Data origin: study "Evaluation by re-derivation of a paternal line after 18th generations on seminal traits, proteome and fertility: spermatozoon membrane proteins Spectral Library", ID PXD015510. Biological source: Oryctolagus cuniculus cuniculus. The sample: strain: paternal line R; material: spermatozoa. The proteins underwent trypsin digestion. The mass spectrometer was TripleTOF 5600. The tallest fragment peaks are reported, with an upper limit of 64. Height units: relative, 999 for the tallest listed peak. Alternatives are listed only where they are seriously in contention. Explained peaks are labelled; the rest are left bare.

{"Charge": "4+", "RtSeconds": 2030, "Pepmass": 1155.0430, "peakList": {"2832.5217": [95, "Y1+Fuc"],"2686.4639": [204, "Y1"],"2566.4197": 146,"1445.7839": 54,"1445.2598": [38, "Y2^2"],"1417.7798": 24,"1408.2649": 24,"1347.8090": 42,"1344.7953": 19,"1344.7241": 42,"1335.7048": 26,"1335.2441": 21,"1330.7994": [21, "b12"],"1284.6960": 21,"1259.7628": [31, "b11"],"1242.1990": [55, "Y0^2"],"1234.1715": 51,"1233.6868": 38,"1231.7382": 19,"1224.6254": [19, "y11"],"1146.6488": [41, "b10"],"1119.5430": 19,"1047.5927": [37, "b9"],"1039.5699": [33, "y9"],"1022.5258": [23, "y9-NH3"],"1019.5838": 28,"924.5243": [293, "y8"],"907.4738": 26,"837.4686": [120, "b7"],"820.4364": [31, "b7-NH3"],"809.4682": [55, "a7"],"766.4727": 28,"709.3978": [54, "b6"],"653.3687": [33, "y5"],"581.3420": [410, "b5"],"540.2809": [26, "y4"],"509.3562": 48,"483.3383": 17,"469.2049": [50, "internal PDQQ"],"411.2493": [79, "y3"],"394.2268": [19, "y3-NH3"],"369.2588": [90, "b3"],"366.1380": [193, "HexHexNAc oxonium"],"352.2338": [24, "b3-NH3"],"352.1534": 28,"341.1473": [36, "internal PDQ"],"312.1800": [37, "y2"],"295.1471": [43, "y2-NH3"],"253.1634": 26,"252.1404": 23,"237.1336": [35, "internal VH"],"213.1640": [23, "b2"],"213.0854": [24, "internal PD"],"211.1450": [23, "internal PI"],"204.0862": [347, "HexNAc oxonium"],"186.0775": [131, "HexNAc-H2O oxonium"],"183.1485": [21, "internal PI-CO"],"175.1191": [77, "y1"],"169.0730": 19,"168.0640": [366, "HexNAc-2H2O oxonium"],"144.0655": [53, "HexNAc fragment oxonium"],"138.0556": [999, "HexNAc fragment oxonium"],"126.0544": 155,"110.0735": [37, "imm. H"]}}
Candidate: VLRPDQQPIVLAN[Glycan:HexNAc5Hex6Fuc1]DSAILEVHR (prob. 0.90)
Calculated mass: 4616.1373 Da; Mass error: +1.2 ppm; Share of listed intensity explained: 82%; Cleavages seen: 16 of 21; Protein match: Sperm acrosome associated 1 (SPACA1, G1T4H1); Residues: 158-179; Protein's organism: Oryctolagus cuniculus; Observed mass: 4616.143 Da